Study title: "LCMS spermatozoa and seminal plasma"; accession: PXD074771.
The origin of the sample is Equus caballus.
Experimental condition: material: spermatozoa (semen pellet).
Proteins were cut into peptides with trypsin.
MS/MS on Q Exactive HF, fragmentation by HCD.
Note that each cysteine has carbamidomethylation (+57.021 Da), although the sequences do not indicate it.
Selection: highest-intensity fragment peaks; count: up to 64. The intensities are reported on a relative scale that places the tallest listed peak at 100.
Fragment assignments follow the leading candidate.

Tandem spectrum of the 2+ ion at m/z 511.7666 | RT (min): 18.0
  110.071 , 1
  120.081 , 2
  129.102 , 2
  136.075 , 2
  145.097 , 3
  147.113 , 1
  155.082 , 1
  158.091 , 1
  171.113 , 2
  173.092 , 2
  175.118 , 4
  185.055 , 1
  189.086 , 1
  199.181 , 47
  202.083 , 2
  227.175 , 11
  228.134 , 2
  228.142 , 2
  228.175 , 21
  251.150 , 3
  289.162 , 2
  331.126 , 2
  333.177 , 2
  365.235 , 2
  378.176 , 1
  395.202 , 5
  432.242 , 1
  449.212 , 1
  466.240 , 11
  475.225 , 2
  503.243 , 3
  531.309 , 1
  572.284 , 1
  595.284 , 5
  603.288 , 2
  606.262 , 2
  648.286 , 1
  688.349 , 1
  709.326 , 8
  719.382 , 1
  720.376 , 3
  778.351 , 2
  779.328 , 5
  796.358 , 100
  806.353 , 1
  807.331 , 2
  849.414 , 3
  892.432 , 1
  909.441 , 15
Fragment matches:
  175.118 y1 +R
  395.202 y3 +GY
  466.240 y4 +A
  595.284 y5 +E
  709.326 y6 +N
  796.358 y7 +S
  909.441 y8 +I
  227.175 b2 +II
  158.091 y1-NH3
  378.176 y3-NH3
  449.212 y4-NH3
  778.351 y7-H2O
  779.328 y7-NH3
  199.181 a2
  202.083 int SN
  331.126 int SNE
  136.075 imm Y
Sequence: IISNEAGYR, probability 99%
Modified residues: none
Mass error: -0.6 ppm
Matched intensity: 75%
Bond coverage: 7 of 8
Organism: Equus caballus
Measured neutral mass: 1021.519 Da
Residues whose order the peaks leave open: G7-Y8